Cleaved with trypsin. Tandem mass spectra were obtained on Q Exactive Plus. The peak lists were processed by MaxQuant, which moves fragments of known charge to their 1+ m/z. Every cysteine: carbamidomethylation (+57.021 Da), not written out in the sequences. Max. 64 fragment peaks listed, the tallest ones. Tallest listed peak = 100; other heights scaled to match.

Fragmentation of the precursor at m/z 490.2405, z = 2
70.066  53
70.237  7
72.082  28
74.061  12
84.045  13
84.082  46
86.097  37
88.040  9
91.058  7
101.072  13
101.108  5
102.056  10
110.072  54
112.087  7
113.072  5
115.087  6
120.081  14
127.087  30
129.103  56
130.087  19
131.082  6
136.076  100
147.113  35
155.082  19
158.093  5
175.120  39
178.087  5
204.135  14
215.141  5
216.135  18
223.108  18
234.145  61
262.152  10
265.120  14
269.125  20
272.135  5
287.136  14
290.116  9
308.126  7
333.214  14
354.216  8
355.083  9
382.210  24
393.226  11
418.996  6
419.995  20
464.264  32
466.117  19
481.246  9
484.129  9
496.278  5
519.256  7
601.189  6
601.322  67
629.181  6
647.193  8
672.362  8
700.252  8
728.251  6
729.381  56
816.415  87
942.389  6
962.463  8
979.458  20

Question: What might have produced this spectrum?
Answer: YSGAHAAFR - 99%

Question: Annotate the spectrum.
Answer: y1 at 175.120; y3 at 393.226; y4 at 464.264; y5 at 601.322; y6 at 672.362; y7 at 729.381; y8 at 816.415; b3 at 308.126; y1-NH3 at 158.093; b3-H2O at 290.116; a2 at 223.108; immonium H at 110.072; immonium R-NH3 at 112.087; immonium F at 120.081; immonium Y at 136.076